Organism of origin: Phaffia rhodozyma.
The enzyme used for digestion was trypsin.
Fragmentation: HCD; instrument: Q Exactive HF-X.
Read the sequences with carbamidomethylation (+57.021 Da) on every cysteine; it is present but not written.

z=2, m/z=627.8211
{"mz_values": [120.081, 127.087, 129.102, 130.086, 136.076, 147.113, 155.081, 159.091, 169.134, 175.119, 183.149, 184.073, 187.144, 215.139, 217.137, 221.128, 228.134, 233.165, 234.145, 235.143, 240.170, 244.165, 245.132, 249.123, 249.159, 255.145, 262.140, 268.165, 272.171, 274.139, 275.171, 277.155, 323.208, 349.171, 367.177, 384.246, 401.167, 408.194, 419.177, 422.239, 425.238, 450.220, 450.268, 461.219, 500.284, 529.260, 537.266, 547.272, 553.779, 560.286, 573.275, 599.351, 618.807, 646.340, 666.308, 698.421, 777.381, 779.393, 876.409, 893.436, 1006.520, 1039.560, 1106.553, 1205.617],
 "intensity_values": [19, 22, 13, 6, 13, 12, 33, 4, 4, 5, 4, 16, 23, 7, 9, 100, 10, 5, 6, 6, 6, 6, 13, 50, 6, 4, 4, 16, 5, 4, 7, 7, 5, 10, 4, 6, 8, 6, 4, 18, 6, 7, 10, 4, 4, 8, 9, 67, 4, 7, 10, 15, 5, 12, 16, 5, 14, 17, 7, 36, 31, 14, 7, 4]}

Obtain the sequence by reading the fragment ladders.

A neutral mass of 1253.628 Da follows from the precursor at m/z 627.8211 with charge 2+.

For the y series, read from the C-terminus and start from water plus a proton (19.018):
y1 147.113: +128.095 = K
y(n) 275.171: +128.058 = tentatively Q, or A + G, order unknown
y(n) 422.239: +147.068 = F
y(n) 537.266: +115.027 = D
y(n) 666.308: +129.042 = E
y(n) 779.393: +113.085 = L/I
y(n) 893.436: +114.043 = N
y(n) 1006.520: +113.084 = L/I
MH+ exceeds the last y ion by 248.11, corresponding to tentatively F + T, order unknown

Result: {248.11}LNLEDF{128.058}K, incomplete where a mass is shown. Each L may be isoleucine.

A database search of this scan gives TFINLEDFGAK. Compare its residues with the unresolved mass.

248.11 Da is TF, whose residues add up to 248.116.
128.058 Da is GA, whose residues add up to 128.059.
Peptide mass: 1253.629 Da (calculated).

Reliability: firm, 99%
Matched peaks: immonium F = 120.081 | y1-H2O = 129.102 | y1-NH3 = 130.086 | y1 = 147.113 | a2 = 221.128 | int. IN = 228.134 | b2 = 249.123 | y3 = 275.171 | y4 = 422.239 | y5 = 537.266 | y6 = 666.308 | y7 = 779.393 | y8-NH3 = 876.409 | y8 = 893.436 | y9 = 1006.520